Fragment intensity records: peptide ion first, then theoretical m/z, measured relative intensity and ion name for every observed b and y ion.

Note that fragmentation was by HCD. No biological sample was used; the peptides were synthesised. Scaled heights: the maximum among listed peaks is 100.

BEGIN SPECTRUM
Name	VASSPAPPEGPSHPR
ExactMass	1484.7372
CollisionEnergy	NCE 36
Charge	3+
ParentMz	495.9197
m/z (Th),Int.,ion
171.113,18,b2
175.119,3,y1
258.145,3,b3
272.172,8,y2
297.161,2,y5²⁺
325.672,5,y6²⁺
390.193,2,y7²⁺
409.231,2,y3
438.720,32,y8²⁺
487.246,100,y9²⁺
496.263,4,y4
513.267,1,b6
522.765,2,y10²⁺
593.315,7,y5
650.337,25,y6
779.379,10,y7
876.432,35,y8
973.485,23,y9
1044.522,3,y10
1141.575,2,y11
END SPECTRUM

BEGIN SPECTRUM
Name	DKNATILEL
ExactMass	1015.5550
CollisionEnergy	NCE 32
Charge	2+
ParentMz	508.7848
m/z (Th),Int.,ion
132.102,100,y1
261.145,21,y2
265.632,2,b5²⁺
358.172,10,b3
374.229,7,y3
429.209,17,b4
530.257,24,b5
643.341,98,b6
756.425,36,b7
885.468,17,b8
END SPECTRUM

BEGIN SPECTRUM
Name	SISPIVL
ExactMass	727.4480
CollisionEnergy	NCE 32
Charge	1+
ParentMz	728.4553
m/z (Th),Int.,ion
201.123,29,b2
231.170,36,y2
288.155,22,b3
385.208,37,b4
441.307,100,y4
498.292,40,b5
528.339,30,y5
597.361,32,b6
END SPECTRUM

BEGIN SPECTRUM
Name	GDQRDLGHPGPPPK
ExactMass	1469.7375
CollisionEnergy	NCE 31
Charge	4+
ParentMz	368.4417
m/z (Th),Int.,ion
147.113,46,y1
171.113,4,y3²⁺
173.056,33,b2
219.639,16,y4²⁺
244.166,82,y2
296.676,99,y6²⁺
326.158,3,b9³⁺
341.218,89,y3
345.165,9,b10³⁺
365.206,5,y7²⁺
390.884,5,y11³⁺
393.716,13,y8²⁺
433.570,10,y12³⁺
438.271,76,y4
440.207,25,b8²⁺
471.913,3,y13³⁺
488.733,71,b9²⁺
495.293,57,y5
517.244,46,b10²⁺
572.242,10,b5
592.345,100,y6
685.326,27,b6
707.365,43,y13²⁺
742.348,19,b7
END SPECTRUM

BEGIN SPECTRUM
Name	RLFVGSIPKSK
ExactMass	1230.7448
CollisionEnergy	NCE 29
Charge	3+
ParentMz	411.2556
m/z (Th),Int.,ion
147.113,8,y1
230.150,23,y4²⁺
234.145,15,y2
258.668,1,b4²⁺
270.192,6,b2
286.692,2,y5²⁺
287.179,2,b5²⁺
330.208,2,y6²⁺
330.695,3,b6²⁺
358.719,2,y7²⁺
362.240,7,y3
417.261,39,b3
459.293,100,y4
516.329,11,b4
543.327,1,b10²⁺
572.377,14,y5
573.351,23,b5
659.409,4,y6
660.383,55,b6
716.430,11,y7
773.467,5,b7
END SPECTRUM

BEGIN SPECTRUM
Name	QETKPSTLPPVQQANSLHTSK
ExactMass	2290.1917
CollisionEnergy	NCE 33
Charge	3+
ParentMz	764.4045
m/z (Th),Int.,ion
147.113,10,y1
234.145,11,y2
258.108,14,b2
335.193,21,y3
359.156,9,b3
472.251,34,y4
487.251,7,b4
491.764,10,b9²⁺
655.347,15,y12²⁺
672.367,18,y6
703.873,100,y13²⁺
772.384,6,b7
786.410,24,y7
857.448,42,y8
885.468,34,b8
985.506,25,y9
1113.565,31,y10
1212.633,10,y11
1309.686,25,y12
1406.739,23,y13
END SPECTRUM

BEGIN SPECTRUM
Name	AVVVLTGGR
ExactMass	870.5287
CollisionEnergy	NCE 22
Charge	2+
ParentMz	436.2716
m/z (Th),Int.,ion
171.113,61,b2
232.140,1,y2
252.150,2,y5²⁺
270.181,54,b3
289.162,20,y3
301.685,2,y6²⁺
351.219,26,y7²⁺
369.250,23,b4
390.210,49,y4
400.753,1,y8²⁺
482.334,7,b5
503.294,100,y5
583.381,3,b6
602.362,85,y6
701.430,81,y7
END SPECTRUM

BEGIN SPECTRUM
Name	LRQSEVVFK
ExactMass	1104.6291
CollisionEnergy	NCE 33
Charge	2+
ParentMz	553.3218
m/z (Th),Int.,ion
147.113,54,y1
270.192,4,b2
294.181,68,y2
307.666,6,b5²⁺
357.201,5,b6²⁺
393.250,8,y3
406.735,1,b7²⁺
492.318,3,y4
614.326,54,b5
713.394,78,b6
812.462,100,b7
836.451,4,y7
959.531,27,b8
END SPECTRUM

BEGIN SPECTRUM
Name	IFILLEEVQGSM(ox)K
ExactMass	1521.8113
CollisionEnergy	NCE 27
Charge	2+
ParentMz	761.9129
m/z (Th),Int.,ion
147.113,4,y1
261.160,100,b2
294.148,6,y2
374.244,75,b3
381.180,8,y3
438.202,33,y4
487.328,38,b4
518.753,4,y9²⁺
566.260,18,y5
575.295,2,y10²⁺
600.412,10,b5
631.837,5,y11²⁺
665.329,19,y6
705.371,2,y12²⁺
729.455,6,b6
794.371,29,y7
858.497,7,b7
923.414,66,y8
957.566,6,b8
1036.498,63,y9
1142.646,1,b10
1149.582,48,y10
1262.666,25,y11
1409.734,2,y12
END SPECTRUM

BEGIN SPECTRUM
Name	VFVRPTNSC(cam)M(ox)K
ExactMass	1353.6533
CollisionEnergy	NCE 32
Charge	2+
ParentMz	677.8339
m/z (Th),Int.,ion
147.113,92,y1
247.144,98,b2
294.148,64,y2
346.213,10,b3
407.732,10,b7²⁺
451.248,15,b8²⁺
454.179,13,y3
502.314,93,b4
531.263,13,b9²⁺
541.211,18,y4
554.766,12,y9²⁺
628.300,19,y10²⁺
700.414,20,b6
814.457,57,b7
853.354,42,y7
901.489,69,b8
1009.455,10,y8
1061.520,100,b9
1108.524,15,y9
1208.555,30,b10
END SPECTRUM

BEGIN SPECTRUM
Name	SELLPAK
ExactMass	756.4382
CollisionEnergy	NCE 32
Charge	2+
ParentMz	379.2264
m/z (Th),Int.,ion
147.113,18,y1
217.082,31,b2
218.150,16,y2
315.203,100,y3
330.166,5,b3
428.287,16,y4
541.371,11,y5
670.413,2,y6
END SPECTRUM

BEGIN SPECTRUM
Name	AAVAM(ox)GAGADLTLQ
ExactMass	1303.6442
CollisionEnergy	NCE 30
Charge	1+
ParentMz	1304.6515
m/z (Th),Int.,ion
242.150,34,b3
313.187,26,b4
460.222,40,b5
517.244,50,b6
588.281,53,b7
645.302,51,b8
716.340,42,b9
831.367,100,b10
944.451,58,b11
END SPECTRUM

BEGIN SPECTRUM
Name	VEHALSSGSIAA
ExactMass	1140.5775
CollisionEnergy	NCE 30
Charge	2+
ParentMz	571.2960
m/z (Th),Int.,ion
161.092,68,y2
229.118,2,b2
274.176,4,y3
366.177,6,b3
391.196,2,b8²⁺
434.712,19,b9²⁺
437.214,13,b4
491.254,9,b10²⁺
526.772,5,b11²⁺
550.298,20,b5
637.330,10,b6
724.362,5,b7
781.384,12,b8
868.416,100,b9
981.500,15,b10
1052.537,2,b11
END SPECTRUM